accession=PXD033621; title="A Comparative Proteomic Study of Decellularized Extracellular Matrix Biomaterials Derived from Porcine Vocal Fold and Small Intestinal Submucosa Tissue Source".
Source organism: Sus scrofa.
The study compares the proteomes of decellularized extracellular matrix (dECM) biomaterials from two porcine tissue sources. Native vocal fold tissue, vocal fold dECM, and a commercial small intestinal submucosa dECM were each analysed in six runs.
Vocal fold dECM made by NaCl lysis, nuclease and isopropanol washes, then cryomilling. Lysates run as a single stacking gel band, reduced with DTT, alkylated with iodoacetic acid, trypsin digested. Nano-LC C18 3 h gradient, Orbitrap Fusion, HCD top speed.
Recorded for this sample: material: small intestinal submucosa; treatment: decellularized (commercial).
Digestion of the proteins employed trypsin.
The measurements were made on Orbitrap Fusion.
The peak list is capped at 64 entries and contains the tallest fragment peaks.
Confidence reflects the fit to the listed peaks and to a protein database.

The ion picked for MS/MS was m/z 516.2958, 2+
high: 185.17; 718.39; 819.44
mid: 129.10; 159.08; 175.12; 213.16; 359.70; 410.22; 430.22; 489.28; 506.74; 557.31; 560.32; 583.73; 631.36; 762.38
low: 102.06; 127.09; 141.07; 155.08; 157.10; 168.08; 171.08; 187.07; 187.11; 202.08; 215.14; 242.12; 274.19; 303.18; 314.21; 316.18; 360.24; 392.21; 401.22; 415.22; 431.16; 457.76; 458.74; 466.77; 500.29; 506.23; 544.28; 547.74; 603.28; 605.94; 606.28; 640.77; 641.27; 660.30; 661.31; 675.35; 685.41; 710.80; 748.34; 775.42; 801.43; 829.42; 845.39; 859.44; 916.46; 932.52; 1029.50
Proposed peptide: VLTSAAK(cm)QR [medium]
Neutral mass: 1030.577 Da
Assigned peaks: 819.44 (y7); 185.17 (a2); 718.39 (y6); 213.16 (b2); 631.36 (y5); 560.32 (y4); 175.12 (y1); 410.22 (y7++); 489.28 (y3); 159.08 (int SA); 359.70 (y6++); 141.07 (int SA-H2O); 932.52 (y8); 457.76 (y8-H2O++); 466.77 (y8++); 316.18 (y5++); 314.21 (b3); 215.14 (int LT); 303.18 (y2); 401.22 (y7-H2O++); 801.43 (y7-H2O)